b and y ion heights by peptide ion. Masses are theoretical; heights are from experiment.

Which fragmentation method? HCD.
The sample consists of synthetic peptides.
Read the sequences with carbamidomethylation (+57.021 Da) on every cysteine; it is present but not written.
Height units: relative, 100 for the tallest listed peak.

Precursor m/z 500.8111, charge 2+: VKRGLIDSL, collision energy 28
391.7478	100 <b7^2>;
782.4883	81 <b7>;
435.2638	78 <b8^2>;
667.4614	66 <b6>;
219.1339	55 <y2>;
132.1019	26 <y1>;
869.5203	25 <b8>;
554.3773	17 <b5>;
773.4516	16 <y7>;
334.2343	15 <b6^2>;
334.1609	11 <y3>;
451.2769	8 <y8^2>;
384.2718	6 <b3>;
901.5466	5 <y8>;
441.2932	2 <b4>;
447.2449	2 <y4>;
228.1707	1 <b2>

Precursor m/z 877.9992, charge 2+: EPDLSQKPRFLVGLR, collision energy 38
707.4380	100 <y12^2>;
175.1190	70 <y1>;
813.4779	55 <y14^2>;
345.2245	10 <y3>;
704.4454	10 <y6>;
444.2929	8 <y4>;
650.8961	8 <y11^2>;
764.9515	8 <y13^2>;
543.3508	7 <y9^2>;
1085.6942	6 <y9>;
288.2030	4 <y2>;
342.1296	4 <b3>;
455.2137	4 <b4>;
607.3800	4 <y10^2>;
957.5992	4 <y8>;
1580.8795	4 <b14>;
557.3770	3 <y5>

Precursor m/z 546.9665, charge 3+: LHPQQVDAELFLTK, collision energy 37
251.1503	100 <b2>;
604.3202	85 <b5>;
248.1605	78 <y2>;
508.3130	61 <y4>;
361.2445	58 <y3>;
621.3970	58 <y5>;
476.2616	57 <b4>;
936.5037	42 <y8>;
821.4767	33 <y7>;
147.1128	28 <y1>;
750.4396	28 <y6>;
238.6344	24 <b4^2>;
302.6637	19 <b5^2>;
818.4155	15 <b7>;
703.3886	10 <b6>;
1018.4952	9 <b9>;
348.2030	8 <b3>;
889.4526	8 <b8>;
1035.5721	6 <y9>;
254.6601	2 <y4^2>;
352.1979	2 <b6^2>;
409.7114	2 <b7^2>

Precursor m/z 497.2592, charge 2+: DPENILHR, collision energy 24
439.7458	100 <y7^2>;
425.2619	19 <y3>;
652.3889	19 <y5>;
312.1779	12 <y2>;
175.1190	9 <y1>;
538.3460	9 <y4>;
569.2566	9 <b5>;
781.4315	9 <y6>;
456.1725	8 <b4>;
342.1296	6 <b3>;
391.2194	6 <y6^2>;
213.0870	5 <b2>;
682.3406	4 <b6>;
819.3995	4 <b7>

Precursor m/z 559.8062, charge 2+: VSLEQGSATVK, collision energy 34
562.3195	100 <y6>;
819.4207	93 <y8>;
690.3781	68 <y7>;
1019.5367	59 <y10>;
932.5048	46 <y9>;
187.1077	41 <b2>;
347.2289	23 <y3>;
147.1128	18 <y1>;
418.2660	16 <y4>;
246.1812	15 <y2>;
505.2980	15 <y5>;
300.1918	7 <b3>;
429.2344	6 <b4>;
345.6927	2 <y7^2>;
466.7560	2 <y9^2>

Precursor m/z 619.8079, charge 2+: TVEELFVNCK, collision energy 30
1038.4924	100 <y8>;
201.1234	66 <b2>;
667.3232	59 <y5>;
421.1864	48 <y3>;
520.2548	41 <y4>;
780.4073	35 <y6>;
909.4499	31 <y7>;
307.1435	22 <y2>;
147.1128	14 <y1>;
330.1660	13 <b3>;
459.2086	11 <b4>;
572.2926	3 <b5>;
334.1653	2 <y5^2>;
390.7073	2 <y6^2>;
719.3610	2 <b6>

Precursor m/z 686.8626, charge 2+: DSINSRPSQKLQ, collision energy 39
147.0764	100 <y1>;
260.1605	50 <y2>;
613.8280	47 <b11^2>;
1113.5647	42 <b10>;
673.3264	33 <b6>;
985.4697	32 <b9>;
203.0663	31 <b2>;
1057.5748	26 <y9>;
388.2554	14 <y3>;
943.5320	12 <y8>;
700.3988	8 <y6>;
857.4112	8 <b8>;
316.1503	7 <b3>;
430.1932	6 <b4>;
517.2253	4 <b5>;
856.4999	4 <y7>;
585.8331	3 <y10^2>;
629.3491	3 <y11^2>;
1170.6589	3 <y10>;
1226.6488	3 <b11>;
529.2911	2 <y9^2>;
557.2860	2 <b10^2>;
770.3792	2 <b7>;
472.2696	1 <y8^2>;
516.3140	1 <y4>